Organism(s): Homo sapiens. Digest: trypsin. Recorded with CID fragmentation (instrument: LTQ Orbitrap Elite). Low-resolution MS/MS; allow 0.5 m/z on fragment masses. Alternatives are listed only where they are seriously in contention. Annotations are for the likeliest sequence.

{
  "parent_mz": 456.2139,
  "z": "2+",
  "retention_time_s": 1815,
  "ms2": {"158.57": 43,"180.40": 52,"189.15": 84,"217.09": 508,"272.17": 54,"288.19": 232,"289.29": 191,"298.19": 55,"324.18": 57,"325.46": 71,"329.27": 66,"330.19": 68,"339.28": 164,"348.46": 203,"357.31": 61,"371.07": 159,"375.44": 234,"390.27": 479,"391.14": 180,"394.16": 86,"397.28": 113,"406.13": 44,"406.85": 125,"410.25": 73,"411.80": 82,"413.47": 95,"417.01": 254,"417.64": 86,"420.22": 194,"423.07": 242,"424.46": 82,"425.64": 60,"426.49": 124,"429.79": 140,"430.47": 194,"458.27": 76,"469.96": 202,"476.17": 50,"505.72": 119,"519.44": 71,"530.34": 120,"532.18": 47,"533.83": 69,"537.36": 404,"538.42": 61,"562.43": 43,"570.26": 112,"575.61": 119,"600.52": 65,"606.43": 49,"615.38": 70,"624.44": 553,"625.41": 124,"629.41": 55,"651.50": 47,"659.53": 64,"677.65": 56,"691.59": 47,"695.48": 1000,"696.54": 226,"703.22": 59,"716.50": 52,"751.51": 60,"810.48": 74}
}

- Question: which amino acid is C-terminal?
  Arginine, R.

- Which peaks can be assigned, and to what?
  {"y2": 289.29, "y3": 390.27, "y4": 537.36, "y5": 624.44, "y6": 695.48, "y6^2+": 348.46, "y7": 810.48, "b2": 217.09, "b3": 288.19, "y2-NH3": 272.17, "y4-H2O": 519.44, "y5-H2O": 606.43, "b4-H2O": 357.31, "a2": 189.15, "y3 isotope": 391.14, "y4 isotope": 538.42, "y5 isotope": 625.41, "y6 isotope": 696.54}

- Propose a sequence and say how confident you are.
  * TDASFTNR (confident, 99%)